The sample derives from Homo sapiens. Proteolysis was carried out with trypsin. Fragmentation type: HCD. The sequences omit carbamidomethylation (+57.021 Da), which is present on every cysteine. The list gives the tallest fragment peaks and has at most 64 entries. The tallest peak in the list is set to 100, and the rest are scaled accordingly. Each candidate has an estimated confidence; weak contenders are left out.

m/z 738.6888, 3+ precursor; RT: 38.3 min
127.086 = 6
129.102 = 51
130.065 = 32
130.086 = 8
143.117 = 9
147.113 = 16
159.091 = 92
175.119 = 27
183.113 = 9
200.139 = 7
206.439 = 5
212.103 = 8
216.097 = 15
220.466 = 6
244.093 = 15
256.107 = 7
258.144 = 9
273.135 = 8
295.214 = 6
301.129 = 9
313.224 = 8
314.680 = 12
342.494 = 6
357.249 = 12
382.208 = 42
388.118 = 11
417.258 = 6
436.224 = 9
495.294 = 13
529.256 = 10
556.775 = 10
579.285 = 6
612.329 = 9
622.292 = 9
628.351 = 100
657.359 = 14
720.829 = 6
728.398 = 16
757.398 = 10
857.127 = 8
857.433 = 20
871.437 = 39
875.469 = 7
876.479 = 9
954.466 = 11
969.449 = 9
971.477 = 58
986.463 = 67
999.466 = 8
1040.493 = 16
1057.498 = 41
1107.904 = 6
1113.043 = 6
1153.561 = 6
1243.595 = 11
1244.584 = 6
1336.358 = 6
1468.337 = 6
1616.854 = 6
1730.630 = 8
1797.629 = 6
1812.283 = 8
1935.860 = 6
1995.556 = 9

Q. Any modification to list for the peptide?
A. No, none to report.

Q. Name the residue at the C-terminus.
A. Arginine, written R.

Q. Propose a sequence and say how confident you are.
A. KALTNEAENWADNEPNNKR
Certainty: almost certain

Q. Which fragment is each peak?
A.
imm. W: 159.091
y1+: 175.119
b2-NH3+: 183.113
b2+: 200.139
int(PN): 212.103
int(TN): 216.097
int(NE): 244.093
int(NW-CO): 273.135
b3-H2O+: 295.214
int(NW): 301.129
b3+: 313.224
y5++: 314.680
y3+: 417.258
y7++: 436.224
y9++: 529.256
b10++: 579.285
y10++: 622.292
y5+: 628.351
b6+: 657.359
b13-NH3++: 720.829
b7+: 728.398
y6+: 757.398
b8+: 857.433
y7+: 871.437
b9-NH3+: 954.466
y8-NH3+: 969.449
b9+: 971.477
y8+: 986.463
y17-NH3++: 999.466
y9-NH3+: 1040.493
y9+: 1057.498
y10+: 1243.595

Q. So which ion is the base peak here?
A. m/z 628.351 is y5+: the last 5 residues (PNNKR), charge 1+.

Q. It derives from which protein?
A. P-selectin (SELP, P16109), residues 108 to 126.

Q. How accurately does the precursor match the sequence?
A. Compared with the calculated m/z (738.6893), the error amounts to -0.7 ppm.

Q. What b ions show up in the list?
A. b2, b3, b6, b7, b8, b9 and b10.